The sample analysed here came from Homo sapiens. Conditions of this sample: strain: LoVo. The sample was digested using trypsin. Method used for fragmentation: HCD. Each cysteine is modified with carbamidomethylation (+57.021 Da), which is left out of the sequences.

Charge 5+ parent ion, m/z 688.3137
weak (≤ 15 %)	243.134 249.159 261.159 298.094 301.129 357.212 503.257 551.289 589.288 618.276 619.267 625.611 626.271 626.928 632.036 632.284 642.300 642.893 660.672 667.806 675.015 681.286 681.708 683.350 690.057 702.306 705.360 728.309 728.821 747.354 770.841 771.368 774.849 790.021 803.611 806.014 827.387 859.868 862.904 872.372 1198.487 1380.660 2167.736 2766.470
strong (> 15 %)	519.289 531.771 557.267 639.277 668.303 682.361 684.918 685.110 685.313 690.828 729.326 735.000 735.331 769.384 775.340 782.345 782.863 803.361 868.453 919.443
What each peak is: 503.257 is y9++, 519.289 is y5, 531.771 is y10++, 589.288 is y11++, 618.276 is b9++, 639.277 is int(PSSTEH), 735.000 is y22+++, 735.331 is y22+++ 13C, 747.354 is y15++, 769.384 is y7, 859.868 is b14-H2O++, 868.453 is y8
Match: EVLWHCHLCPSSTEHASASAN(+0.98)GHVSYSAVSR [90%]
Calculated monoisotopic mass: 3436.5313 Da | Share of listed intensity explained: 33% | Source protein: Poliovirus receptor (PVR, P15151) | Location: 373-403 | Taxon: Homo sapiens | Stretches of unproven order: E1-C9, P10-A16, S17-A20, S25-Y26, S27-R31